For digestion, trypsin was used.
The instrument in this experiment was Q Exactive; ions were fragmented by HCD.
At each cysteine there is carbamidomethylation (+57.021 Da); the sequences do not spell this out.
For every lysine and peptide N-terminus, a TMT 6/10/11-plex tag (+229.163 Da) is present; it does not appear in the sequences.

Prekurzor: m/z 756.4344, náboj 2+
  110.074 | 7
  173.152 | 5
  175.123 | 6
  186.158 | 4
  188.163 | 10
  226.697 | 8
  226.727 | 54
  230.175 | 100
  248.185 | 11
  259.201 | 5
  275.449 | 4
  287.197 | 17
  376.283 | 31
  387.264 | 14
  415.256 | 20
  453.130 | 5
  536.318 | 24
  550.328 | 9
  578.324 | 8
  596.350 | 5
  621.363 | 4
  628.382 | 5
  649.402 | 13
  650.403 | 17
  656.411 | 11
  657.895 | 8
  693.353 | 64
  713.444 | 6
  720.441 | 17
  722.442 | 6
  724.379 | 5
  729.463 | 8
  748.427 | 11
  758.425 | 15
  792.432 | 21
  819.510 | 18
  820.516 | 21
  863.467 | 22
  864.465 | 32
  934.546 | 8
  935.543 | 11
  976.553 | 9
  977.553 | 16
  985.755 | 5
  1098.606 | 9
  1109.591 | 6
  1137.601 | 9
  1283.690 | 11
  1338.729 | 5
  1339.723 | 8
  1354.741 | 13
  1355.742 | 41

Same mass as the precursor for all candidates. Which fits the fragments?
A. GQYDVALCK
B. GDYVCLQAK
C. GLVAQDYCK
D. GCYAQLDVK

Choose A, GQYDVALCK. The b and y ion matches total 13 for A, 2 for B, 4 for C and 2 for D.

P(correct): 99%
Identified fragments: 230.175 -> cleaved tag | 259.201 -> a1 | 287.197 -> b1 | 376.283 -> y1 | 387.264 -> a2 | 415.256 -> b2 | 536.318 -> y2 | 550.328 -> a3 | 578.324 -> b3 | 649.402 -> y3 | 693.353 -> b4 | 720.441 -> y4 | 792.432 -> b5 | 819.510 -> y5 | 863.467 -> b6 | 934.546 -> y6 | 976.553 -> b7